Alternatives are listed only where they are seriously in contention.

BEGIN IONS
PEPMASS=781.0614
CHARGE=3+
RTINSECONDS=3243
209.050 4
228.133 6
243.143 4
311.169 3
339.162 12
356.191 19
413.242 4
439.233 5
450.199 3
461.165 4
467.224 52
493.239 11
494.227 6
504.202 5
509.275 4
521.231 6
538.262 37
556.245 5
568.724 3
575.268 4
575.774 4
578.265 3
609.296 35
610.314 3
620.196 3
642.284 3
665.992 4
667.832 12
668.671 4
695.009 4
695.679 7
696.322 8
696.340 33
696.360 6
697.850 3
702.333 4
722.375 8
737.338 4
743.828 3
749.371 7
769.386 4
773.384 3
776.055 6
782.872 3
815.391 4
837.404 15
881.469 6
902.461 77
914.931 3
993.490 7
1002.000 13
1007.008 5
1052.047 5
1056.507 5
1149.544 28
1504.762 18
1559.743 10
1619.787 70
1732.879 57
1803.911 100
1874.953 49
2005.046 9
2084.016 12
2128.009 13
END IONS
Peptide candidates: {"E(-18.01)LNQAAIDLGGKPEEAAQYDVK": "doubtful, 35%", "none of these": "leaning, 65%"}
Measured neutral mass: 2340.162 Da
Fragment assignments: 1149.544 = y10, 575.268 = y10++, 667.832 = y12++, 696.340 = y13++, 1504.762 = y14, 1619.787 = y15, 1732.879 = y16, 1803.911 = y17, 902.461 = y17++, 1874.953 = y18, 1002.000 = y19++, 339.162 = b3, 467.224 = b4, 538.262 = b5, 609.296 = b6, 722.375 = b7, 837.404 = b8, 993.490 = y19-NH3++, 450.199 = b4-NH3, 521.231 = b5-NH3, 311.169 = a3, 228.133 = LN internal, 243.143 = GGK internal, 356.191 = LNQ internal, 575.774 = y10++ iso1

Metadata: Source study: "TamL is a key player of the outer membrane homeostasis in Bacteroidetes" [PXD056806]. Sample from Flavobacterium johnsoniae. Conditions of this sample: medium: CYE medium. Digestion protease: trypsin. Instrument | timsTOF Pro.